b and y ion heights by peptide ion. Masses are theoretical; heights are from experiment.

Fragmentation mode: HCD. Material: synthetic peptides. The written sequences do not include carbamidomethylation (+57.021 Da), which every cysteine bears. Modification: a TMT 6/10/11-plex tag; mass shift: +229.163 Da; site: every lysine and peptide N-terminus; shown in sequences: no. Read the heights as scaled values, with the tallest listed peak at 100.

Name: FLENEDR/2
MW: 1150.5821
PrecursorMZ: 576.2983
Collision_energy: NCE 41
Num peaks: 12
175.119 100 y1
290.146 46 y2
377.239 47 b1
419.188 4 y3
490.323 33 b2
533.231 21 y4
619.365 36 b3
662.274 8 y5
733.408 26 b4
775.358 13 y6
862.451 9 b5
977.478 18 b6

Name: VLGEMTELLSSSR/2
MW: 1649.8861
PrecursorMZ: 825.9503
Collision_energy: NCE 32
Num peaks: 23
175.119 23 y1
262.151 5 y2
329.239 100 b1
349.183 6 y3
436.215 12 y4
442.323 50 b2
499.344 13 b3
549.299 7 y5
628.387 29 b4
662.383 30 y6
759.427 16 b5
791.426 7 y7
860.475 12 b6
892.473 14 y8
989.518 44 b7
1023.514 24 y9
1102.602 27 b8
1152.557 9 y10
1209.578 57 y11
1215.686 17 b9
1302.718 5 b10
1322.662 81 y12
1476.782 6 b12

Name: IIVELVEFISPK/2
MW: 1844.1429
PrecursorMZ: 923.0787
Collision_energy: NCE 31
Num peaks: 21
343.254 38 b1
376.276 12 y1
456.338 33 b2
473.328 100 y2
555.407 33 b3
560.361 71 y3
673.445 29 y4
684.449 46 b4
797.533 46 b5
820.513 29 y5
896.602 46 b6
949.556 38 y6
1025.644 46 b7
1048.624 25 y7
1161.708 21 y8
1172.713 38 b8
1285.797 38 b9
1290.751 25 y9
1372.829 38 b10
1389.819 21 y10
1502.903 21 y11

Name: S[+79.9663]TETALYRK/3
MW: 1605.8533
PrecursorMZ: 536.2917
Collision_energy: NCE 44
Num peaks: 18
266.692 4 y2(2+)
348.224 9 y3(2+)
376.276 100 y1
397.169 23 b1
404.766 6 y4(2+)
440.284 10 y5(2+)
490.808 45 y6(2+)
498.216 4 b2
532.377 3 y2
555.329 11 y7(2+)
605.853 13 y8(2+)
616.300 2 b8(2+)
627.259 10 b3
695.440 4 y3
728.307 2 b4
808.524 3 y4
879.561 3 y5
980.609 2 y6

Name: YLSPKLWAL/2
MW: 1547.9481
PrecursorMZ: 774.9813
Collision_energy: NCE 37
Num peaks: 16
132.102 1 y1
203.139 2 y2
389.218 1 y3
393.234 99 b1
506.318 59 b2
524.334 73 b5(2+)
580.876 100 b6(2+)
593.350 62 b3
673.915 93 b7(2+)
709.434 57 b8(2+)
859.560 4 y5
956.613 42 y6
1043.645 26 y7
1047.660 3 b5
1156.729 17 y8
1160.744 4 b6

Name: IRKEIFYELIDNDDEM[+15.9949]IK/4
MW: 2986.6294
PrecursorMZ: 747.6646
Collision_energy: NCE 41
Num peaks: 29
318.701 1 y3(2+)
343.254 3 b1
376.276 85 y1
415.941 3 b6(3+)
470.295 4 b7(3+)
489.360 47 y2
493.332 11 b4(2+)
513.310 33 b8(3+)
549.874 6 b5(2+)
551.004 12 b9(3+)
588.699 2 b10(3+)
623.408 13 b6(2+)
627.041 12 b11(3+)
636.395 8 y3
665.056 2 b12(3+)
703.398 4 b13(3+)
704.939 17 b7(2+)
741.740 4 b14(3+)
769.461 100 b8(2+)
826.003 33 b9(2+)
880.465 2 y5
882.545 8 b10(2+)
940.058 23 b11(2+)
985.656 1 b4
997.080 4 b12(2+)
1054.593 6 b13(2+)
1112.107 6 b14(2+)
1245.808 1 b6
1537.914 3 b8

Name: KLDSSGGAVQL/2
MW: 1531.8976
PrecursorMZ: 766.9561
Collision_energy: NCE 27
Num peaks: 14
260.160 15 y2
359.229 4 y3
495.305 1 b5(2+)
523.816 1 b6(2+)
552.327 3 b7(2+)
587.428 1 b1
587.845 31 b8(2+)
637.379 76 b9(2+)
701.409 100 b10(2+)
718.373 3 y8
815.539 5 b3
989.603 1 b5
1174.683 5 b8
1273.752 9 b9

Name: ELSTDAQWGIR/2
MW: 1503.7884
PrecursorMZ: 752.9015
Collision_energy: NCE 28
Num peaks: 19
175.119 26 y1
345.224 5 y3
359.213 40 b1
472.297 16 b2
531.304 5 y4
559.329 8 b3
659.362 4 y5
660.377 5 b4
730.399 100 y6
775.404 85 b5
845.426 4 y7
846.441 11 b6
946.474 9 y8
974.499 20 b7
1033.506 13 y9
1146.590 17 y10
1160.578 5 b8
1217.600 7 b9
1330.684 6 b10